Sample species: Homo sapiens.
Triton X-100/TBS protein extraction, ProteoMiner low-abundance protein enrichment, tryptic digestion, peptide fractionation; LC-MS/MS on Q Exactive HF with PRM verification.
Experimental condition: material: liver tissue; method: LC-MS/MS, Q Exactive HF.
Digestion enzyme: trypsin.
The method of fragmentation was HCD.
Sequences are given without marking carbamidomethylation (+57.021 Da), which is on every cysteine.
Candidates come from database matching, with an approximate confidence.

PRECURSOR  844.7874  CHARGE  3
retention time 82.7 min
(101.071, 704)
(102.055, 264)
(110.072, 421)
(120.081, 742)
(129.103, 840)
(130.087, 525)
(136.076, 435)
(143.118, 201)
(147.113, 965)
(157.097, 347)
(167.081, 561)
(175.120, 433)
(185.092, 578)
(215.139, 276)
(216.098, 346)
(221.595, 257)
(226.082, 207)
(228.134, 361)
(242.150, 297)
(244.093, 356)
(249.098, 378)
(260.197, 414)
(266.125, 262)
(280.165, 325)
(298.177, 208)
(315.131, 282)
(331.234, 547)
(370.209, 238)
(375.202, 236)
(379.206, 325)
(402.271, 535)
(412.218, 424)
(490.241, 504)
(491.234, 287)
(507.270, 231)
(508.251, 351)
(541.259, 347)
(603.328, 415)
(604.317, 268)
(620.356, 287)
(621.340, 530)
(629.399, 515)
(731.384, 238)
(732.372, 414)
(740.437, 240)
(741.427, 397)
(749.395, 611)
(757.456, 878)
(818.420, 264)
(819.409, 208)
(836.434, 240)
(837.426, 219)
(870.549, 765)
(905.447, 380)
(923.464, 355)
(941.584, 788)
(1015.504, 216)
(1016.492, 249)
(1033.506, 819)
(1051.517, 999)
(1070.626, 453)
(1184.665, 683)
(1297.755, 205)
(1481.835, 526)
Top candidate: QHLQ(deam)IQSSQPSLNEAIQNLAAIK
Assignment confidence: 80%
Alternatives: QHLQIQ(deam)SSQPSLNEAIQNLAAIK (prob. 10%); Q(deam)HLQIQSSQPSLNEAIQNLAAIK (prob. 5%)
Protein: Glycine N-acyltransferase (GLYAT, Q6IB77)
Neutral mass: 2531.340 Da
Labelled peaks, assuming the first:
101.07  a1
102.06  imm E
110.07  imm H
129.10  y1-H2O
130.09  y1-NH3
147.11  y1
157.10  int. PS-CO
167.08  int. PS-H2O
185.09  int. PS
216.10  int. QS
226.08  int. NE-H2O
228.13  int. LN
242.15  int. IQ
244.09  int. NE
249.10  b2-NH3
260.20  y2
266.13  b2
280.17  int. PSL-H2O
298.18  int. PSL
315.13  int. NEA
331.23  y3
370.21  int. NLAA
375.20  b6^2
379.21  b3
402.27  y4
412.22  int. PSLN
490.24  b4-H2O
491.23  b4-NH3
508.25  b4
541.26  int. PSLNE
603.33  b5-H2O
604.32  b5-NH3
621.34  b5
629.40  y6
731.38  b6-H2O
732.37  b6-NH3
740.44  y7-NH3
741.43  y14^2
749.40  b6
757.46  y7
818.42  b7-H2O
819.41  b7-NH3
836.43  b7
870.55  y8
905.45  b8-H2O
923.46  b8
941.58  y9
1033.51  b9-H2O
1051.52  b9
1070.63  y10
1184.67  y11
1297.76  y12
1481.84  y14